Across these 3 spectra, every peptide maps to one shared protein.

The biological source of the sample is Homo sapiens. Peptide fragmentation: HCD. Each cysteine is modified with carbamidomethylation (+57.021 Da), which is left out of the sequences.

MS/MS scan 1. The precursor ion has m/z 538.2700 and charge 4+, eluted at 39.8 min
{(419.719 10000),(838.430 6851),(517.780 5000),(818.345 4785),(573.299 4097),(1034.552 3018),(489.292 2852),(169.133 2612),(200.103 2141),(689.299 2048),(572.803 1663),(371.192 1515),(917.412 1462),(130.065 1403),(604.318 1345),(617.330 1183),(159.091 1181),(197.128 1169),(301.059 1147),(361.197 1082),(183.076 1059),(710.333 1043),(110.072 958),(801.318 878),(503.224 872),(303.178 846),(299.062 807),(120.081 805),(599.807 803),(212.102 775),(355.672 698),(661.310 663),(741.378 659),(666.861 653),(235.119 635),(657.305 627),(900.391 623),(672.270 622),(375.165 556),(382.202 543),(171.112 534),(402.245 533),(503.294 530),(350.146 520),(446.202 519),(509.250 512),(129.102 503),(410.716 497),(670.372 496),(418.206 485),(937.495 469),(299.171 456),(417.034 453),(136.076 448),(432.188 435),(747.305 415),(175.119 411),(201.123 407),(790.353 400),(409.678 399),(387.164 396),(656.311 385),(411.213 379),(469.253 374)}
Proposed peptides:
1. APNYGWEVAQPVPHDWRK (confident, 99%)
Annotation:
110.072  imm H
129.102  y1-H2O
136.076  imm Y
159.091  imm W
169.133  PV-CO internal
171.112  VA internal
197.128  PV internal
200.103  AQ internal
212.102  PN internal
235.119  PH internal
299.171  VAQ internal
350.146  PHD internal
371.192  y5(2+)
375.165  PNY internal
410.716  y6-H2O(2+)
418.206  a4
419.719  y6(2+)
432.188  PNYG internal
446.202  b4
469.253  y7(2+)
489.292  y3
503.224  b5
517.780  y8(2+)
572.803  y9-H2O(2+)
573.299  y9-NH3(2+)
604.318  y4
617.330  y10(2+)
661.310  a6
666.861  y11(2+)
672.270  b6-NH3
689.299  b6
741.378  y5
747.305  PNYGWE internal
790.353  a7
801.318  b7-NH3
818.345  b7
838.430  y6
900.391  b8-NH3
917.412  b8
937.495  y7
1034.552  y8

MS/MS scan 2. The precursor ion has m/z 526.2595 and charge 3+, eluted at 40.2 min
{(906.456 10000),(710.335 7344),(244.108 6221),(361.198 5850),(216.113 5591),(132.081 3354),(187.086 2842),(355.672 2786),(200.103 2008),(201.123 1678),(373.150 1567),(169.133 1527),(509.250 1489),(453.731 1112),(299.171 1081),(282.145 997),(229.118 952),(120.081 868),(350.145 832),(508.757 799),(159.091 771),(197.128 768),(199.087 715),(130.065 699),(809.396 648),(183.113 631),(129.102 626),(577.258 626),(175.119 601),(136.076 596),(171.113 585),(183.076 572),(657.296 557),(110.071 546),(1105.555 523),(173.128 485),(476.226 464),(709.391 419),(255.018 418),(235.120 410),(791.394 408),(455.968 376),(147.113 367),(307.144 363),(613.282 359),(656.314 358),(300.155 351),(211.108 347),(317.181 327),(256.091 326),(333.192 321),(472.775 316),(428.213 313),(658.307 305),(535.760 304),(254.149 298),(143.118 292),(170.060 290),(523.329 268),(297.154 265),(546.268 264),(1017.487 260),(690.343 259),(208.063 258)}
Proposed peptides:
1. GWEVAQPVPHDWR (confident, 99%)
Annotation:
110.071  imm H
143.118  VA-CO internal
159.091  imm W
169.133  PV-CO internal
171.113  VA internal
175.119  y1
197.128  PV internal
200.103  AQ internal
201.123  EV-CO internal
211.108  EV-H2O internal
216.113  a2
229.118  EV internal
235.120  PH internal
244.108  b2
282.145  EVA-H2O internal
297.154  AQP internal
299.171  VAQ internal
300.155  EVA internal
307.144  y4(2+)
350.145  PHD internal
355.672  y5(2+)
361.198  y2
373.150  b3
428.213  EVAQ internal
453.731  y7(2+)
476.226  y3
508.757  y8-H2O(2+)
509.250  y8-NH3(2+)
546.268  PVPHD internal
613.282  y4
710.335  y5
791.394  y6-H2O
906.456  y7
1017.487  y8-NH3
1105.555  y9

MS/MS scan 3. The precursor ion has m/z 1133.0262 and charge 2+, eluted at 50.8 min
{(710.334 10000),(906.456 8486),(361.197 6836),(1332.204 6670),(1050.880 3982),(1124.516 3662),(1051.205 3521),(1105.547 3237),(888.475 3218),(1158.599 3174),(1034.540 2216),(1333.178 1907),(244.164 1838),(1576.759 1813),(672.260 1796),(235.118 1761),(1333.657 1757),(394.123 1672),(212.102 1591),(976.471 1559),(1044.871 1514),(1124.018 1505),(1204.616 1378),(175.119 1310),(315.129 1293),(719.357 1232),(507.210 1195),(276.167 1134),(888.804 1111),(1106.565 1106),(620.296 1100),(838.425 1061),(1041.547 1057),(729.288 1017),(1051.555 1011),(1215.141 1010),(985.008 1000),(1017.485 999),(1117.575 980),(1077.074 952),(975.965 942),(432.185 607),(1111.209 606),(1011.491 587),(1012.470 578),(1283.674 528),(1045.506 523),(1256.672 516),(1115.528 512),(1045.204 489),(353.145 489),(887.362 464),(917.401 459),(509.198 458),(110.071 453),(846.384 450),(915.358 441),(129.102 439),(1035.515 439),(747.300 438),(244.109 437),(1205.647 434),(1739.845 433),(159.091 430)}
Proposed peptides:
1. QDAPNYGWEVAQPVPHDWR (confident, 99%)
Annotation:
110.071  imm H
159.091  imm W
175.119  y1
212.102  PN internal
235.118  PH internal
244.109  GW internal
315.129  b3
361.197  y2
432.185  PNYG internal
509.198  b5-NH3
672.260  b6-NH3
710.334  y5
729.288  b7-NH3
906.456  y7
915.358  b8-NH3
975.965  y16(2+)
976.471  y16(2+) M+1
1011.491  y17(2+)
1017.485  y8-NH3
1105.547  y9
1124.018  precursor-H2O(2+)
1124.516  precursor-NH3(2+)
1204.616  y10
1333.657  y11
1576.759  y13

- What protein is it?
  Thioredoxin reductase 2, mitochondrial (TXNRD2, Q9NNW7).

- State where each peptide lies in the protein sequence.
  QDAPNYGWEVAQPVPHDWR (108-126), APNYGWEVAQPVPHDWRK (110-127), GWEVAQPVPHDWR (114-126).

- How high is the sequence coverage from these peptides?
  20 of the 524 residues, or 4%.